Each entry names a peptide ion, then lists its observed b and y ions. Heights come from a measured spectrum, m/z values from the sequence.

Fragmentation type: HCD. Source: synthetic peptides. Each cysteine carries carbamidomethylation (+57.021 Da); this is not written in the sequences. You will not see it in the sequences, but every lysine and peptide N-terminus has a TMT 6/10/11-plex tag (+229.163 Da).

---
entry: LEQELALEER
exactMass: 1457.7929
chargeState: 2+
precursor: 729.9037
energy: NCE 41
peaks:
  - [175.119, 92, "y_1"]
  - [304.162, 80, "y_2"]
  - [343.254, 37, "b_1"]
  - [365.708, 2, "y_6²⁺"]
  - [433.204, 7, "y_3"]
  - [472.297, 42, "b_2"]
  - [546.288, 9, "y_4"]
  - [600.355, 36, "b_3"]
  - [617.325, 11, "y_5"]
  - [729.398, 100, "b_4"]
  - [730.409, 73, "y_6"]
  - [842.482, 48, "b_5"]
  - [859.452, 7, "y_7"]
  - [913.519, 43, "b_6"]
  - [987.511, 13, "y_8"]
  - [1026.603, 7, "b_7"]
  - [1116.553, 13, "y_9"]
  - [1155.646, 4, "b_8"]

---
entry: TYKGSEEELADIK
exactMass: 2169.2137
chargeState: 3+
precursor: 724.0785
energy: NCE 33
peaks:
  - [331.218, 7, "b_1"]
  - [376.276, 30, "y_1"]
  - [426.273, 8, "b_3²⁺"]
  - [454.784, 4, "b_4²⁺"]
  - [489.360, 62, "y_2"]
  - [494.281, 4, "b_2"]
  - [498.300, 8, "b_5²⁺"]
  - [562.821, 20, "b_6²⁺"]
  - [604.387, 24, "y_3"]
  - [627.343, 33, "b_7²⁺"]
  - [675.424, 33, "y_4"]
  - [691.864, 80, "b_8²⁺"]
  - [748.406, 41, "b_9²⁺"]
  - [783.924, 21, "b_10²⁺"]
  - [788.508, 17, "y_5"]
  - [838.977, 6, "y_11²⁺"]
  - [841.438, 100, "b_11²⁺"]
  - [897.980, 10, "b_12²⁺"]
  - [917.551, 10, "y_6"]
  - [920.509, 11, "y_12²⁺"]
  - [1046.593, 6, "y_7"]
  - [1124.635, 2, "b_6"]
  - [1175.636, 2, "y_8"]
  - [1253.678, 1, "b_7"]
  - [1319.689, 4, "y_10"]
  - [1382.720, 3, "b_8"]
  - [1681.869, 3, "b_11"]

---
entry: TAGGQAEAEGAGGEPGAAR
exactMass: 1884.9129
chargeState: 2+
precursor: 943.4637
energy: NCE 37
peaks:
  - [175.119, 28, "y_1"]
  - [246.156, 4, "y_2"]
  - [317.193, 3, "y_3"]
  - [331.218, 33, "b_1"]
  - [374.215, 2, "y_4"]
  - [402.255, 22, "b_2"]
  - [459.276, 13, "b_3"]
  - [471.267, 100, "y_5"]
  - [516.298, 12, "b_4"]
  - [600.310, 3, "y_6"]
  - [644.357, 26, "b_5"]
  - [657.331, 4, "y_7"]
  - [714.353, 10, "y_8"]
  - [715.394, 18, "b_6"]
  - [785.390, 6, "y_9"]
  - [842.411, 38, "y_10"]
  - [844.436, 34, "b_7"]
  - [915.473, 15, "b_8"]
  - [971.454, 10, "y_11"]
  - [1042.491, 26, "y_12"]
  - [1044.516, 19, "b_9"]
  - [1101.537, 9, "b_10"]
  - [1171.534, 11, "y_13"]
  - [1172.574, 11, "b_11"]
  - [1229.596, 4, "b_12"]
  - [1242.571, 14, "y_14"]
  - [1286.617, 6, "b_13"]
  - [1370.630, 4, "y_15"]
  - [1415.660, 21, "b_14"]
  - [1427.651, 7, "y_16"]
  - [1484.672, 15, "y_17"]
  - [1555.710, 16, "y_18"]
  - [1640.771, 1, "b_17"]
  - [1711.808, 4, "b_18"]

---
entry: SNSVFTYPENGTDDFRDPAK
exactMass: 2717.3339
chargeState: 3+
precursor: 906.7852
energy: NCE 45
peaks:
  - [272.686, 4, "y_3²⁺"]
  - [317.202, 30, "b_1"]
  - [376.276, 63, "y_1"]
  - [431.245, 34, "b_2"]
  - [447.313, 15, "y_2"]
  - [481.785, 27, "y_6²⁺"]
  - [518.277, 99, "b_3"]
  - [539.298, 5, "y_7²⁺"]
  - [544.366, 100, "y_3"]
  - [617.346, 69, "b_4"]
  - [659.393, 12, "y_4"]
  - [764.414, 41, "b_5"]
  - [865.462, 26, "b_6"]
  - [962.562, 19, "y_6"]
  - [1028.525, 4, "b_7"]
  - [1077.589, 5, "y_7"]
  - [1464.728, 3, "y_11"]

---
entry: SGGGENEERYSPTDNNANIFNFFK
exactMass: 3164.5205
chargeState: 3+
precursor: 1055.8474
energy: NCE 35
peaks:
  - [317.202, 18, "b_1"]
  - [374.224, 7, "b_2"]
  - [376.276, 100, "y_1"]
  - [431.245, 6, "b_3"]
  - [488.267, 6, "b_4"]
  - [523.344, 45, "y_2"]
  - [573.273, 9, "b_9²⁺"]
  - [617.309, 19, "b_5"]
  - [670.413, 34, "y_3"]
  - [698.321, 9, "b_11²⁺"]
  - [731.352, 16, "b_6"]
  - [784.456, 32, "y_4"]
  - [797.371, 3, "b_13²⁺"]
  - [854.884, 74, "b_14²⁺"]
  - [860.395, 19, "b_7"]
  - [911.906, 8, "b_15²⁺"]
  - [931.524, 49, "y_5"]
  - [968.927, 17, "b_16²⁺"]
  - [989.437, 19, "b_8"]
  - [1004.446, 12, "b_17²⁺"]
  - [1044.608, 12, "y_6"]
  - [1061.467, 49, "b_18²⁺"]
  - [1089.052, 4, "y_16²⁺"]
  - [1118.009, 10, "b_19²⁺"]
  - [1153.574, 4, "y_17²⁺"]
  - [1158.651, 15, "y_7"]
  - [1191.543, 6, "b_20²⁺"]
  - [1229.688, 7, "y_8"]
  - [1248.565, 16, "b_21²⁺"]
  - [1308.602, 7, "b_10"]
  - [1343.731, 6, "y_9"]
  - [1395.634, 4, "b_11"]
  - [1396.659, 8, "y_22²⁺"]
  - [1457.774, 18, "y_10"]
  - [1708.761, 10, "b_14"]